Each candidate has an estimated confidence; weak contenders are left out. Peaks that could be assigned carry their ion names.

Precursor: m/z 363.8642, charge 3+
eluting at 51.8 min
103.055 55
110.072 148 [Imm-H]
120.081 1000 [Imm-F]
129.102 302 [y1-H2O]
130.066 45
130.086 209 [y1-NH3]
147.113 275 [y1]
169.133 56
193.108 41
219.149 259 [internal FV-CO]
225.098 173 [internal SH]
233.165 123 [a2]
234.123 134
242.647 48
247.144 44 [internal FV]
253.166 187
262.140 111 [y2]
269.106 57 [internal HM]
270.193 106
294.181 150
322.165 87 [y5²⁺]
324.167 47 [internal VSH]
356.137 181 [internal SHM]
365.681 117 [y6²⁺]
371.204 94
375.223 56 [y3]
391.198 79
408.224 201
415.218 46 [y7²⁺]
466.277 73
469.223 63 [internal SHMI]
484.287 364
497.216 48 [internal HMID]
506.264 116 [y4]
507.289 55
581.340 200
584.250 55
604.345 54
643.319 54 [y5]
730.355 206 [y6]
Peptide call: LFVSHMIDK (0.99)
Mods: none; Mass error: +1.8 ppm; Intensity explained: 65%; Bonds covered: 7 of 8; From protein: Cytochrome P450 2J2 (CYP2J2, P51589); Residues: 256-264; Protein's organism: Homo sapiens; Precursor neutral mass: 1088.571 Da

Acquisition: The specimen is from Homo sapiens. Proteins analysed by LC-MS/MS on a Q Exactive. Experimental condition: method: Q Exactive, LC-MS/MS. The peptides result from digestion with trypsin. The fragmentation method was HCD.